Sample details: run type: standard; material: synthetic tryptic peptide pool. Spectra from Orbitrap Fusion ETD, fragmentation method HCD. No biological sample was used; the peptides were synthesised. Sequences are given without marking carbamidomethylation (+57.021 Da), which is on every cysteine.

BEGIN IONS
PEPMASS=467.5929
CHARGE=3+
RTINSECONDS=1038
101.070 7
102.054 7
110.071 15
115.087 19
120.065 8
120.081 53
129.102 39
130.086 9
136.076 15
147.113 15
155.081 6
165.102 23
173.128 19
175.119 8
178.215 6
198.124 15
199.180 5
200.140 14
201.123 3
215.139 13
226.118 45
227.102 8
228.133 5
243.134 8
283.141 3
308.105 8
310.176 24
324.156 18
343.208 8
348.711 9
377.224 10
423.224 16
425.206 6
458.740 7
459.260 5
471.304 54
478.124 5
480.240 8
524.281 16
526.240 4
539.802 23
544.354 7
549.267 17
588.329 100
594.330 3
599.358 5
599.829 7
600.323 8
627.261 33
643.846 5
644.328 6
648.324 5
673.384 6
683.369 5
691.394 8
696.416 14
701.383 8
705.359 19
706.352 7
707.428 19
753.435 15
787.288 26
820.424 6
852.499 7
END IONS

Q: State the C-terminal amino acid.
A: Lysine (K).

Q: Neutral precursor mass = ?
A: Take the m/z, subtract 1.00728, multiply what remains by 3, and you get 1399.757 Da.

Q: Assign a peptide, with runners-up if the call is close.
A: {"PQPPEVGPQPARK": "almost certain"}

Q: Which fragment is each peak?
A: 101.07 [Q immonium]; 102.05 [E immonium]; 129.10 [y1-H2O]; 130.09 [y1-NH3]; 147.11 [y1]; 198.12 [a2]; 226.12 [b2]; 283.14 [int(GPQ)]; 324.16 [int(PPE)]; 348.71 [y6²⁺]; 377.22 [y7²⁺]; 423.22 [int(PPEV)]; 471.30 [y4]; 480.24 [int(PPEVG)]; 539.80 [y10²⁺]; 549.27 [b5]; 588.33 [y11²⁺]; 599.36 [y5]; 643.85 [y12-NH3²⁺]; 696.42 [y6]; 705.36 [b7]; 706.35 [b7 iso1]; 753.44 [y7]; 852.50 [y8]